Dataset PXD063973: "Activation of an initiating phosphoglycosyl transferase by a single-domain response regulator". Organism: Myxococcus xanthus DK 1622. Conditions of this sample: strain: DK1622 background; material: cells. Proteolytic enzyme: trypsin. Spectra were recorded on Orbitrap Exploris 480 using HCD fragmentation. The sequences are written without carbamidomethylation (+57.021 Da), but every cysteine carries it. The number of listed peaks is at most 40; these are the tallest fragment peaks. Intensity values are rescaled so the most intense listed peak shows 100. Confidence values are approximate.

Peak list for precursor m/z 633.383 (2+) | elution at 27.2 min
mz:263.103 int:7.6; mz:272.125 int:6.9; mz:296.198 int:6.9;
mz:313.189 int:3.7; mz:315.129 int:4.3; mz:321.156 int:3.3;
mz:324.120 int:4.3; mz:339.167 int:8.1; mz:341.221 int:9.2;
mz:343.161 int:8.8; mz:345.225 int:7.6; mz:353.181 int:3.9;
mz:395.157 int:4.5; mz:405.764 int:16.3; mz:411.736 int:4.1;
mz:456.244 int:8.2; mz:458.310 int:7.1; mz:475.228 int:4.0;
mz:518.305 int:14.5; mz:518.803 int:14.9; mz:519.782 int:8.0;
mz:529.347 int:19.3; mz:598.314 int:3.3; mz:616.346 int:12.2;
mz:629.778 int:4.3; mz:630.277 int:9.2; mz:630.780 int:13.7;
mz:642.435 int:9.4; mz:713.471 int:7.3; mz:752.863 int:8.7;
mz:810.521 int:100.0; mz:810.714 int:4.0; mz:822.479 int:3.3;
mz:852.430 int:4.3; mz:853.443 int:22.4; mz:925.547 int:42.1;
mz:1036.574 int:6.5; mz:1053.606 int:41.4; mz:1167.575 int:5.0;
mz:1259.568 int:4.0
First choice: IVQDPAIALVAR
How sure: high
Calculated monoisotopic mass: 1264.7503 Da; Protein: Peptidase, U32 family (MXAN_5839, Q1D047); Residues: 97-108; Measured neutral mass: 1264.751 Da; Cleavage: one end was not made by the enzyme; Residues the ladder does not order: I1-V2, V10-R12
Ion assignments: b3 = 341.22, internal VQD = 343.16, y3 = 345.23, y8++ = 405.76, b4 = 456.24, y4 = 458.31, y10-H2O++ = 518.31, y10-H2O++ isotope = 518.80, y5 = 529.35, y6 = 642.44, y7 = 713.47, y8 = 810.52, y9 = 925.55, y10-NH3 = 1036.57, y10 = 1053.61